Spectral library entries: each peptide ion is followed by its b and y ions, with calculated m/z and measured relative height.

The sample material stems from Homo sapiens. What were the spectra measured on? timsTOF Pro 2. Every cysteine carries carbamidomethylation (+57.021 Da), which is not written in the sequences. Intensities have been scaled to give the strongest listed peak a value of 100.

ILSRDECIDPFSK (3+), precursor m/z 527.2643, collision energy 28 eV
234.145 (38.0) "y2"
381.213 (27.3) "y3"
478.266 (28.1) "y4"
593.293 (24.0) "y5"
633.793 (49.6) "y10^2"
677.309 (100.0) "y11^2"
733.851 (32.2) "y12^2"
874.409 (80.2) "b7"

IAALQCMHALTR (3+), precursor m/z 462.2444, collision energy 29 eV
256.166 (20.5) "b3"
276.167 (6.8) "y2"
299.177 (19.9) "y5^2"
389.251 (34.3) "y3"
444.713 (59.6) "y7^2"
460.288 (100.0) "y4"
463.223 (42.5) "b8^2"
508.742 (24.0) "y8^2"
565.284 (50.0) "y9^2"
597.347 (89.7) "y5"
600.802 (18.5) "y10^2"
728.387 (26.7) "y6"
888.418 (68.5) "y7"
1016.476 (72.6) "y8"
1129.561 (13.7) "y9"

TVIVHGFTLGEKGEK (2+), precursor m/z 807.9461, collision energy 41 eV
201.123 (26.0) "b2"
314.207 (47.1) "b3"
333.177 (43.1) "y3"
413.276 (36.6) "b4"
461.272 (36.6) "y4"
550.335 (62.6) "b5"
607.356 (45.5) "b6"
647.336 (44.7) "y6"
754.425 (42.3) "b7"
760.420 (17.1) "y7"
855.472 (25.2) "b8"
861.468 (100.0) "y8"
968.556 (31.7) "b9"
1008.536 (8.1) "y9"
1065.557 (67.5) "y10"
1154.620 (18.7) "b11"
1202.616 (59.3) "y11"
1282.715 (8.1) "b12"
1301.685 (21.1) "y12"
1414.769 (17.1) "y13"

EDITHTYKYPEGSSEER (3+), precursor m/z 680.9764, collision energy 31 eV
304.162 (81.9) "y2"
433.204 (43.3) "y3"
445.696 (66.2) "y8^2"
459.209 (20.5) "b4"
494.740 (44.9) "b8^2"
520.236 (24.4) "y4"
527.228 (81.1) "y9^2"
576.272 (100.0) "b9^2"
591.275 (7.9) "y10^2"
596.267 (18.1) "b5"
607.268 (17.3) "y5"
624.798 (34.6) "b10^2"
664.290 (37.8) "y6"
689.320 (70.8) "b11^2"
697.315 (42.5) "b6"
717.830 (7.9) "b12^2"
723.331 (9.4) "y12^2"
793.332 (7.9) "y7"
842.384 (22.8) "y14^2"
860.378 (37.8) "b7"
890.385 (46.5) "y8"
898.926 (68.5) "y15^2"
988.473 (8.7) "b8"
1053.448 (40.9) "y9"
1151.537 (22.0) "b9"